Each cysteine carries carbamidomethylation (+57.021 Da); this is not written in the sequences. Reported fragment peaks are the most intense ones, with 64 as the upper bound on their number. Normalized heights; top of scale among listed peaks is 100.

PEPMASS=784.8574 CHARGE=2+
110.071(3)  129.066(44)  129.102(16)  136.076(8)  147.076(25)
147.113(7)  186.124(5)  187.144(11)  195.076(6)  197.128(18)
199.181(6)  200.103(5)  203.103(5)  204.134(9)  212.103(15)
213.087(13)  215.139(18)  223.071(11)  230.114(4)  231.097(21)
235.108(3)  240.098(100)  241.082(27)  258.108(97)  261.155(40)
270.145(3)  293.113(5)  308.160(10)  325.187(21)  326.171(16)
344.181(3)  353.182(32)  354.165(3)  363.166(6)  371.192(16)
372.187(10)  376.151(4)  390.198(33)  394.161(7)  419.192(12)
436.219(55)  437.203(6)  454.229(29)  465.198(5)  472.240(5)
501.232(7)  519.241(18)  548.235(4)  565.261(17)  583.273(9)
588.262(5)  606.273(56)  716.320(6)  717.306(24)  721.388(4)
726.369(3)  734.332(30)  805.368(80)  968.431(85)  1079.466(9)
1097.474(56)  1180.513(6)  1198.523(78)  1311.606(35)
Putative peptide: EQLTEYAQSEEGGK
Estimated probability: 0.99
Not ruled out: none
PTMs: none
Monoisotopic mass: 1567.7002 Da
Precursor mass error: +0.0 ppm
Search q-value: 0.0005
Species: Acetivibrio thermocellus
Neutral mass: 1567.700 Da
Stretches of unproven order: E1-Q2
Marked peaks: b2-H2O (240.098) | b2 (258.108) | y9 (968.431) | y8 (805.368) | y11 (1198.523) | y6 (606.273) | y10 (1097.474) | y3 (261.155) | y12 (1311.606) | y4 (390.198) | b3-H2O (353.182) | y7 (734.332) | b4-H2O (454.229) | b2-NH3 (241.082) | y7-NH3 (717.306) | int(TE) (231.097) | y5 (519.241) | int(LT) (215.139) | int(LT-H2O) (197.128) | int(LTE-H2O) (326.171) | y1-H2O (129.102) | b3 (371.192) | int(TE-H2O) (213.087) | int(LT-CO) (187.144) | y4-H2O (372.187) | y2 (204.134) | b5-H2O (583.273) | y10-H2O (1079.466) | Imm-Y (136.076) | y5-H2O (501.232) | y1 (147.113) | int(TEY) (394.161) | y7-H2O (716.320) | int(YAQ) (363.166) | y11-H2O (1180.513) | int(AQ) (200.103) | y2-H2O (186.124) | int(EY) (293.113) | y6-H2O (588.262) | b4 (472.240) | int(TE-CO) (203.103) | int(TEYA) (465.198) | int(TEY-H2O) (376.151) | a2 (230.114) | int(YA) (235.108) | int(LTE) (344.181) | b3-NH3 (354.165)

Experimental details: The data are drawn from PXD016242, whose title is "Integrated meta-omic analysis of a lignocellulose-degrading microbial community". Experimental condition: organism: SEM1b microbial consortium (Ruminiclostridium thermocellum, Coprothermobacter proteolyticus, Methanothermobacter thermautotrophicus and others); material: cells from culture; medium: spruce cellulose medium; time: 13 h. Enzyme: trypsin. Acquired on Q Exactive with HCD.